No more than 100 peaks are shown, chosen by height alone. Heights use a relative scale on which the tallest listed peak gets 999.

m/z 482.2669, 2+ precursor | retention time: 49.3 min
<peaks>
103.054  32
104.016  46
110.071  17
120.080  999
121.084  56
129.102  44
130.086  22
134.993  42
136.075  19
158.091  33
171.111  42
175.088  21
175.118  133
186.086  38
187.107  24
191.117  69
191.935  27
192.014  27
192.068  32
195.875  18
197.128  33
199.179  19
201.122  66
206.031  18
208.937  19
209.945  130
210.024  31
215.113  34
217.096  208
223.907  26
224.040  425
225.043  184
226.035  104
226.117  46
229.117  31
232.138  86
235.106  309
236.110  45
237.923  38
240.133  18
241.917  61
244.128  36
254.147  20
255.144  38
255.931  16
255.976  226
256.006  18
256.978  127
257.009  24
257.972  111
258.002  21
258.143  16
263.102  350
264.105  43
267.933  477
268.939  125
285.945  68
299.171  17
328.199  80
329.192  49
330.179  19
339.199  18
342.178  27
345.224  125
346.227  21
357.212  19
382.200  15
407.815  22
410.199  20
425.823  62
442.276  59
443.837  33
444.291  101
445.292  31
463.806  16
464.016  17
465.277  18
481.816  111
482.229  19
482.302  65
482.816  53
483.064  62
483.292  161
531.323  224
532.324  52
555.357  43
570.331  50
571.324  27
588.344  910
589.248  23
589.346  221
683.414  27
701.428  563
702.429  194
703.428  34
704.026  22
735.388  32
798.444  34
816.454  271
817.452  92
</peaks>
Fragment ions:
175.12 → y(1)
232.14 → y(2)
345.22 → y(3)
444.29 → y(4)
531.32 → y(5)
588.34 → y(6)
701.43 → y(7)
816.45 → y(8)
263.10 → b(2)
158.09 → y(1)-NH3
215.11 → y(2)-NH3
328.20 → y(3)-NH3
570.33 → y(6)-H2O
571.32 → y(6)-NH3
683.41 → y(7)-H2O
798.44 → y(8)-H2O
235.11 → a(2)
171.11 → int(LG)
187.11 → int(SV)
201.12 → int(DL-CO)
226.12 → int(GSV-H2O)
229.12 → int(DL)
240.13 → int(LGS-H2O)
244.13 → int(GSV)
258.14 → int(LGS)
357.21 → int(LGSV)
120.08 → immonium F
121.08 → immonium F isotope
236.11 → a(2) isotope
264.11 → b(2) isotope
346.23 → y(3) isotope
445.29 → y(4) isotope
532.32 → y(5) isotope
589.35 → y(6) isotope
702.43 → y(7) isotope
703.43 → y(7) 2nd isotope
817.45 → y(8) isotope
Best candidate: FDLGSVLGR (99%)
Monoisotopic mass: 962.5185 Da
Mass error: +0.7 ppm
Explained intensity: 58%
Bonds covered: 8 of 8
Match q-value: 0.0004
Precursor neutral mass: 962.519 Da

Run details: Peptides were generated by digestion with trypsin. What were the spectra measured on? Q Exactive HF.